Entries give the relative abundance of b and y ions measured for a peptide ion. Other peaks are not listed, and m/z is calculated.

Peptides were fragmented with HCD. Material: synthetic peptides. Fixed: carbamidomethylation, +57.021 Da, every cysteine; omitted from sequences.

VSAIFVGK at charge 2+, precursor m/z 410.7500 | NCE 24
147.113	3	y1
187.108	31	b2
204.134	10	y2
258.145	5	b3
282.181	2	y5^2
303.203	11	y3
361.216	2	y7^2
371.229	1	b4
450.271	24	y4
518.297	5	b5
563.355	18	y5
634.392	73	y6
721.424	100	y7

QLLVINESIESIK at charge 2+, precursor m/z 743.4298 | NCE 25
147.113	9	y1
242.150	44	b2
260.197	3	y2
347.229	11	y3
355.234	48	b3
454.302	24	b4
476.271	9	y4
516.782	3	y9^2
566.316	3	y10^2
567.386	7	b5
589.356	3	y5
622.858	3	y11^2
676.388	14	y6
679.401	1	y12^2
681.429	1	b6
805.430	15	y7
810.472	1	b7
897.504	1	b8
919.473	74	y8
1010.588	1	b9
1032.557	100	y9
1131.626	49	y10
1139.631	1	b10
1226.663	1	b11
1244.710	49	y11
1357.794	2	y12

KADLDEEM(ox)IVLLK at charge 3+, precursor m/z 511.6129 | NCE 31
147.113	87	y1
200.139	11	b2
260.197	58	y2
315.166	20	b3
366.738	9	y6^2
373.281	80	y3
428.250	35	b4
472.349	100	y4
474.703	18	b8^2
531.245	5	b9^2
543.277	77	b5
585.433	91	y5
609.836	4	y10^2
637.321	4	b11^2
667.350	6	y11^2
672.320	69	b6
732.469	54	y6
801.362	57	b7
861.511	13	y7
948.398	37	b8
1061.482	17	b9
1273.634	4	b11

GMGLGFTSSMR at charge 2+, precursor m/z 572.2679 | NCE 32
175.119	27	y1
189.069	13	b2
246.091	39	b3
359.175	2	b4
364.673	2	y6^2
393.191	4	y3
480.223	12	y4
563.265	3	b6
581.271	29	y5
728.340	21	y6
785.361	100	y7
898.445	8	y8
955.467	33	y9

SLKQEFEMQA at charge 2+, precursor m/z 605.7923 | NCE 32
201.123	30	b2
218.114	64	y2
293.663	4	b5^2
329.218	11	b3
349.154	21	y3
367.198	8	b6^2
431.719	26	b7^2
457.277	29	b4
497.239	9	b8^2
561.268	3	b9^2
586.320	43	b5
625.265	3	y5
733.388	40	b6
754.308	3	y6
862.430	100	b7
993.471	39	b8
1010.461	21	y8

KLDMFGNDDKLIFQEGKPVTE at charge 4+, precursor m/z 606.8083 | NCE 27
148.060	68	y1
242.186	5	b2
249.108	37	y2
318.165	1	b5^2
346.675	2	b6^2
357.213	10	b3
444.227	8	y8^2
445.229	32	y4
461.210	2	b8^2
488.254	26	b4
513.262	2	b13^3
517.761	4	y9^2
555.948	1	b14^3
573.324	6	y5
582.771	6	b10^2
598.963	1	b15^3
630.346	63	y6
635.322	18	b5
639.313	45	b11^2
692.344	12	b6
693.019	3	b18^3
695.855	100	b12^2
726.042	24	b19^3
752.406	5	y13^2
759.388	56	y7
759.724	13	b20^3
769.390	44	b13^2
806.387	6	b7
809.920	5	y14^2
833.419	12	b14^2
866.941	2	y15^2
887.447	12	y8
895.452	4	y16^2
897.940	3	b15^2
921.413	4	b8
926.451	3	b16^2
990.498	4	b17^2
1034.506	3	y18^2
1034.515	3	y9
1036.440	7	b9
1164.535	3	b10